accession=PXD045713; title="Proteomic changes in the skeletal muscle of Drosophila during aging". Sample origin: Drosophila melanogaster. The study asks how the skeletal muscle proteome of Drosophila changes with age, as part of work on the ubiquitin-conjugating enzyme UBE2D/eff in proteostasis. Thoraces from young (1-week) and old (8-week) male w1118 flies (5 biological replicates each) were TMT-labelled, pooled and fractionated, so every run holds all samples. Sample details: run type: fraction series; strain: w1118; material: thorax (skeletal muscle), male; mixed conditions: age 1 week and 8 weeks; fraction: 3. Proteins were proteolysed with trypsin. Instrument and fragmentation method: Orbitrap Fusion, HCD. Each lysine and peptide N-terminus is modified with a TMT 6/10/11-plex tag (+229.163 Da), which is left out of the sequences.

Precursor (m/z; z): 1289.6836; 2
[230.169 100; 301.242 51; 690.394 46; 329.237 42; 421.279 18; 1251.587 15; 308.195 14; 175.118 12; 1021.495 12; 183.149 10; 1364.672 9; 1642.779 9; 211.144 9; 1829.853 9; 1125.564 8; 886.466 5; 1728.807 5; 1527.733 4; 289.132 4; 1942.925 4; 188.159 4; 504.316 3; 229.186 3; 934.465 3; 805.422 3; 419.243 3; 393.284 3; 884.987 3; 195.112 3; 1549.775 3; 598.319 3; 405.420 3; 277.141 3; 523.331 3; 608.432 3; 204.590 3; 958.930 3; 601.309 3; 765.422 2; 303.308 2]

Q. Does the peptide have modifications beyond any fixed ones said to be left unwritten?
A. No modifications to list.

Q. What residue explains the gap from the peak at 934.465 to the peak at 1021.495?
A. Between the peaks lies a gap of 87.030, matching serine (S), for which the residue mass is 87.032.

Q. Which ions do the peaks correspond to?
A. y1 (175.118) | y3 (419.243) | y6 (690.394) | y7 (805.422) | y8 (934.465) | y9 (1021.495) | y11 (1251.587) | y12 (1364.672) | y13 (1527.733) | y15 (1728.807) | y16 (1829.853) | y17 (1942.925) | y20²⁺ (1125.564) | b1 (329.237) | y2-NH3 (289.132) | a1 (301.242) | internal PI-CO (183.149) | internal PP (195.112) | internal PI (211.144) | internal PPI (308.195) | internal PPIL (421.279) | cleaved tag (230.169)

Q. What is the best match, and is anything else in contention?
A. VPPILTSNYLTESEDVATLMR
P(correct): 0.99

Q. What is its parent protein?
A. FI24119p1 (CG9509-RA, T1W1X8), residues 506 to 526 (shared; other genes: 2).

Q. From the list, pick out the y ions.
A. y1, y3, y6, y7, y8, y9, y11, y12, y13, y15, y16, y17 and y20.

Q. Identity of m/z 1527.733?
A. At m/z 1527.733 the ion is y13, which denotes the last 13 residues (YLTESEDVATLMR), charge 1+.